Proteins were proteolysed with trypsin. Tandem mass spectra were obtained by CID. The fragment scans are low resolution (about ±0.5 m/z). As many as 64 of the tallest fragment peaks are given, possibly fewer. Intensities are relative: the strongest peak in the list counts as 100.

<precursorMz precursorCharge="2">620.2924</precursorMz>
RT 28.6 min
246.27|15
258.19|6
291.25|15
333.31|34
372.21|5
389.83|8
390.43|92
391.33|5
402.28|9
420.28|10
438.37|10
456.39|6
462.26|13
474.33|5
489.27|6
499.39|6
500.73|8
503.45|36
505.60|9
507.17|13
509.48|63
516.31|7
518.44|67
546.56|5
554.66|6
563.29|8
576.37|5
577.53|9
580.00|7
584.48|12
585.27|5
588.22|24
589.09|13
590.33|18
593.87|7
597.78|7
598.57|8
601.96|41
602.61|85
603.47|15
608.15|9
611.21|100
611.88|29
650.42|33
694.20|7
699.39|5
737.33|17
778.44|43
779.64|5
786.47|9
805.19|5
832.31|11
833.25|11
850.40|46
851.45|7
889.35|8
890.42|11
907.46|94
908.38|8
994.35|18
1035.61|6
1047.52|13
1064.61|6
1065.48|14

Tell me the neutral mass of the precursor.
The calculation (m/z − 1.00728) × 2 returns 1238.570 Da.

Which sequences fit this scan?
#1 GFQEQM[Oxidation]IGSAR (prob. 99%)

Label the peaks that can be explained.
246.27 y2, 503.45 y5, 650.42 y6, 778.44 y7, 389.83 y7++, 907.46 y8, 1035.61 y9, 518.44 y9++, 462.26 b4, 590.33 b5, 737.33 b6, 850.40 b7, 994.35 b9, 1065.48 b10, 372.21 y4-H2O, 1047.52 b10-H2O, 333.31 y3 or b3, 890.42 b8-NH3 or y8-NH3, 611.21 precursor-H2O++, 779.64 y7 isotope, 851.45 b7 isotope, 908.38 y8 isotope

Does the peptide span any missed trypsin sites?
Zero missed sites.

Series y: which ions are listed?
y2, y5, y6, y7, y8 and y9.

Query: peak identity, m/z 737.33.
m/z 737.33 = b6; the first 6 residues (GFQEQM), charge 1+.

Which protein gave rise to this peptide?
Talin-1 (A0A8W8NQ89), residues 1683 to 1693; number of other genes with the same peptide: 6.